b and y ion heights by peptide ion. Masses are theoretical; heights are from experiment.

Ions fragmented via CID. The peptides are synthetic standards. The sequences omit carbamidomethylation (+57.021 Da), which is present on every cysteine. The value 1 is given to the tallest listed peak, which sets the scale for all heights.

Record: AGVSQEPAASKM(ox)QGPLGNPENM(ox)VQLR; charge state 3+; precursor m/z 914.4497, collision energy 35
> 416.262;0.020 = y3
> 443.225;0.010 = b5
> 501.755;0.040 = y8^2
> 515.330;0.020 = y4
> 558.777;0.010 = y9^2
> 572.267;0.080 = b6
> 662.365;0.020 = y5
> 669.320;0.010 = b7
> 692.356;0.060 = y12^2
> 720.867;0.070 = y13^2
> 728.348;0.010 = b15^2
> 740.357;0.030 = b8
> 776.408;0.060 = y6
> 784.891;0.040 = b16^2
> 811.394;0.060 = b9
> 813.401;0.040 = b17^2
> 858.414;0.030 = y15^2
> 870.423;0.260 = b18^2
> 898.427;0.020 = b10
> 905.451;0.030 = y7
> 965.977;0.120 = y17^2
> 983.470;0.010 = b20^2
> 1001.496;0.070 = y18^2
> 1002.504;0.320 = y8
> 1040.492;0.010 = b21^2
> 1085.541;1.000 = y20^2
> 1116.547;0.050 = y9
> 1150.062;0.190 = y21^2
> 1163.544;0.020 = b23^2
> 1173.557;0.110 = b12
> 1214.091;0.060 = y22^2
> 1227.573;0.010 = b24^2
> 1257.607;0.060 = y23^2
> 1284.115;0.010 = b25^2
> 1301.615;0.020 = b13
> 1358.637;0.020 = b14
> 1383.705;0.020 = y12
> 1440.726;0.010 = y13

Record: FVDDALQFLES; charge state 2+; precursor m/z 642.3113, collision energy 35
> 235.092;0.050 = y2
> 247.144;0.010 = b2
> 348.177;0.050 = y3
> 362.171;0.020 = b3
> 477.198;0.090 = b4
> 495.245;0.380 = y4
> 548.235;0.200 = b5
> 623.304;1.000 = y5
> 661.319;0.910 = b6
> 736.388;0.120 = y6
> 789.378;0.550 = b7
> 807.425;0.030 = y7
> 922.452;0.020 = y8
> 936.446;0.170 = b8
> 1037.479;0.040 = y9
> 1049.530;0.300 = b9
> 1178.573;0.090 = b10

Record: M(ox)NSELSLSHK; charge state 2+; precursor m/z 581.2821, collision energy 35
> 262.086;0.457 = b2
> 284.172;0.143 = y2
> 349.118;0.171 = b3
> 371.204;0.457 = y3
> 450.743;0.114 = y8^2
> 478.160;0.257 = b4
> 484.288;0.286 = y4
> 507.764;0.086 = y9^2
> 571.320;1.000 = y5
> 591.244;0.086 = b5
> 678.276;0.057 = b6
> 684.404;0.743 = y6
> 791.360;0.086 = b7
> 813.446;0.714 = y7
> 878.392;0.057 = b8
> 900.479;0.914 = y8
> 1014.521;0.171 = y9
> 1015.451;0.229 = b9

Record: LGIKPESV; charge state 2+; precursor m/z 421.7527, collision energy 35
> 171.113;0.280 = b2
> 205.118;0.310 = y2
> 284.197;0.160 = b3
> 336.700;0.180 = y6^2
> 363.213;0.270 = b7^2
> 412.292;1.000 = b4
> 431.214;0.240 = y4
> 559.309;0.550 = y5
> 638.387;0.520 = b6
> 672.393;0.700 = y6
> 725.419;0.800 = b7
> 729.414;0.480 = y7

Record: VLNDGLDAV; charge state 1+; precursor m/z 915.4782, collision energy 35
> 327.203;0.020 = b3
> 442.230;0.040 = b4
> 474.256;0.040 = y5
> 499.251;0.050 = b5
> 589.283;0.050 = y6
> 612.335;0.140 = b6
> 703.326;0.200 = y7
> 727.362;0.410 = b7
> 798.399;1.000 = b8
> 816.410;0.120 = y8